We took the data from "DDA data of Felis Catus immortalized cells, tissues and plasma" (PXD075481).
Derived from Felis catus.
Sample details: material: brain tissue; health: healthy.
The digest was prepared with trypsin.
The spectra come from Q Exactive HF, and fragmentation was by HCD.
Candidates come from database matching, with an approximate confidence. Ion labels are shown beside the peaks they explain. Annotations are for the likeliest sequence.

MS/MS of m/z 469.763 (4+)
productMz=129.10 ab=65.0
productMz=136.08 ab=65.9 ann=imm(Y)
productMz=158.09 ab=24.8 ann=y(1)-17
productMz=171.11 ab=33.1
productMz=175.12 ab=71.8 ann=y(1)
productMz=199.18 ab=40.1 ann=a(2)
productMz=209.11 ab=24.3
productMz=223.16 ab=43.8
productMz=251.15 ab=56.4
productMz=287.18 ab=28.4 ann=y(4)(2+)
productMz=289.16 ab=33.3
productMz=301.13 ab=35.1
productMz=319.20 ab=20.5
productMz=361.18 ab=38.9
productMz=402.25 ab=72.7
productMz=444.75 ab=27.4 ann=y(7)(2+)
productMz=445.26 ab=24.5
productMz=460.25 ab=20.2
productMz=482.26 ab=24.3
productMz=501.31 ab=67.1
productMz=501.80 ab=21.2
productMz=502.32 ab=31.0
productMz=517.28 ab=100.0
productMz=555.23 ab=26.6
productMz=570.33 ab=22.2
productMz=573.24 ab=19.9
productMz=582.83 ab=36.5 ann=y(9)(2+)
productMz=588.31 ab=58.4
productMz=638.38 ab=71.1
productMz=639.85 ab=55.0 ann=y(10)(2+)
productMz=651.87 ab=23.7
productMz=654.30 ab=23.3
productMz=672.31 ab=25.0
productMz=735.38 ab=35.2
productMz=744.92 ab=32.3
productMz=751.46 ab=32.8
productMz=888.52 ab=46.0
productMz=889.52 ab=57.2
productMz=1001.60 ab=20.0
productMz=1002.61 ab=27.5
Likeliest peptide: ILAGDKNYITVDELRR (confidence 90%)
PTMs: none
Formula: C82H138N24O26
Bond coverage: 5 of 15
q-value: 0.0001
From protein: Actinin alpha 1 (ACTN1, A0ABI8ADT8)
Location: 866-881
Taxon: Felis catus
Observed mass: 1875.023 Da
Order not fixed by the main ion series: I1-K6, Y8-I9, T10-D12, E13-R15